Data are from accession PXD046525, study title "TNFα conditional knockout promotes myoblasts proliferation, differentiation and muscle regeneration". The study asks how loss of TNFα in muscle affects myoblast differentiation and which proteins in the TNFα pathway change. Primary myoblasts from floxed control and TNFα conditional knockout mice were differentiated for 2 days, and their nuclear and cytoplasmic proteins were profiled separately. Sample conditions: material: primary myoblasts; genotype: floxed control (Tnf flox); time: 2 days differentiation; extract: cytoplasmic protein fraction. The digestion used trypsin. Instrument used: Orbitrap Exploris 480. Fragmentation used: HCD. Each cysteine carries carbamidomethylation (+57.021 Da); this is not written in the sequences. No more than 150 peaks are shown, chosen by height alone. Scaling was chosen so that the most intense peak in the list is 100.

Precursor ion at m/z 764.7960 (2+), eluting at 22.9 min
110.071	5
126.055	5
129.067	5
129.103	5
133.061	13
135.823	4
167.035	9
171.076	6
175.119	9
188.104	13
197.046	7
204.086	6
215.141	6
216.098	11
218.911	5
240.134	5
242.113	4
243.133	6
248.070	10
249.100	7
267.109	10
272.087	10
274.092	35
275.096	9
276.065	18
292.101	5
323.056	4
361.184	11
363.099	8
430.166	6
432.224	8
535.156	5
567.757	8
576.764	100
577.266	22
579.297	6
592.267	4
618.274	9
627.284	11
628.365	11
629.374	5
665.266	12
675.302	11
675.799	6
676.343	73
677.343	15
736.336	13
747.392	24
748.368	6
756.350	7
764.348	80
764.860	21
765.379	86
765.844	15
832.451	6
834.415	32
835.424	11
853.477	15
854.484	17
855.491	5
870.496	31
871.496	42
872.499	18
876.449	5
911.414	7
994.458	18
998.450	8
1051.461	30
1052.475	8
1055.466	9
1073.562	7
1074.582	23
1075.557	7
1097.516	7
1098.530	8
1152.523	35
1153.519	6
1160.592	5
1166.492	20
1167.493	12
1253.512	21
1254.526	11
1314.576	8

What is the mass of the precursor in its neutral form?
From (m/z − 1.00728) × 2 we get 1527.577 Da.

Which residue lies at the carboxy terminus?
It is arginine (R).

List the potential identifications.
- DCSN(+0.98)GCSAPFAGER - 0.99

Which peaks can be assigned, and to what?
* 175.119 = y1
* 248.070 = a2
* 276.065 = b2
* 361.184 = y3
* 363.099 = b3
* 432.224 = y4
* 535.156 = b5
* 579.297 = y5
* 618.274 = y12-H2O 2+
* 676.343 = y6
* 677.343 = y6 iso1
* 747.392 = y7
* 834.415 = y8
* 835.424 = y8 iso1
* 994.458 = y9
* 1051.461 = y10
* 1166.492 = y11
* 1167.493 = y11 iso1
* 1253.512 = y12
* 1254.526 = y12 iso1

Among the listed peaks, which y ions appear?
y1, y3, y4, y5, y6, y7, y8, y9, y10, y11 and y12.

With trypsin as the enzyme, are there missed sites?
None were missed.